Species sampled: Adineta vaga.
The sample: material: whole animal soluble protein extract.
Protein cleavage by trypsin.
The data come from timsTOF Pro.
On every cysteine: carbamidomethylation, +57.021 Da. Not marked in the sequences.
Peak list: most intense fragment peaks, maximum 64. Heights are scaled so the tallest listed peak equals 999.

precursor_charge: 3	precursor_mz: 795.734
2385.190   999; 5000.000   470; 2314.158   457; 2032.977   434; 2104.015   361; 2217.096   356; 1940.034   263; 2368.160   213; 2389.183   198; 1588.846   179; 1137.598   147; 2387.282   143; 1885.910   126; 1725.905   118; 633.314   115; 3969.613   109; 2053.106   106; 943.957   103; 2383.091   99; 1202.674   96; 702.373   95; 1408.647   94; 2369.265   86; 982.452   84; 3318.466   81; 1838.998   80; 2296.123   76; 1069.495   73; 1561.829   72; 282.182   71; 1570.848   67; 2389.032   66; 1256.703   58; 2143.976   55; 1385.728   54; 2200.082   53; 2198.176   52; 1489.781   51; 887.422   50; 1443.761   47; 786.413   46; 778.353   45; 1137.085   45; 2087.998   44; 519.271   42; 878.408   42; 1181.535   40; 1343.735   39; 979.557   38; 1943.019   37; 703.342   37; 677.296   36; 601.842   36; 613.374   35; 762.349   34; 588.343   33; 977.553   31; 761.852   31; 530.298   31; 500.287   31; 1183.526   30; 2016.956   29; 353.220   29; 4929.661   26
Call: APLAFLIHGGPQNSWYNTWGR (99%)
Calculated monoisotopic mass: 2384.1814 Da
Explained intensity: 54%
Neutral mass: 2384.180 Da
Peak labels: y4 = 519.27; y5 = 633.31; y7 = 982.45; y8 = 1069.50; y9 = 1183.53; y11 = 1408.65; y13++ = 761.85; y16 = 1885.91; y17 = 2032.98; y18 = 2104.02; y19 = 2217.10; y20 = 2314.16; b3 = 282.18; b4 = 353.22; b5 = 500.29; b6 = 613.37; b10 = 977.55; b12 = 1202.67; b12++ = 601.84; b14++ = 702.37; y6-H2O = 778.35; y15-NH3++ = 878.41; y19-NH3 = 2200.08; y20-H2O = 2296.12; b14-H2O = 1385.73; b15-H2O++ = 786.41; precursor = 2385.19; y13++ 13C = 762.35